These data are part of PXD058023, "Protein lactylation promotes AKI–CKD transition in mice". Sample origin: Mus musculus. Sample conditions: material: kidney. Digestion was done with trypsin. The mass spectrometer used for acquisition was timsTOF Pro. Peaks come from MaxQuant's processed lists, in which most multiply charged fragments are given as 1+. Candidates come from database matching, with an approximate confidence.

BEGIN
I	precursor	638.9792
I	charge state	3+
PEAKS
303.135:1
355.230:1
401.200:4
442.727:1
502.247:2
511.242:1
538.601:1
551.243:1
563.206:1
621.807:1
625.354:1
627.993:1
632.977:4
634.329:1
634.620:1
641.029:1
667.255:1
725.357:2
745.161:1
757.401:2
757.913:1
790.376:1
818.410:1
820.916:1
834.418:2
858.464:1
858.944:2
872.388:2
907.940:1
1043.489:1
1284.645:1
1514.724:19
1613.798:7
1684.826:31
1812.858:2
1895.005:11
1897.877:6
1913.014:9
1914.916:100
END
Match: TEAVTEIQEK[hydroxyisobutyryl]WHDSR - 35%
Precursor neutral mass: 1913.916 Da
Annotation: 401.20 -> b4; 502.25 -> b5; 538.60 -> y12^3+; 632.98 -> parent-18^3+; 834.42 -> y13-17^2+; 1043.49 -> y7; 1284.65 -> y9; 1514.72 -> y11; 1613.80 -> y12; 1684.83 -> y13; 1914.92 -> parent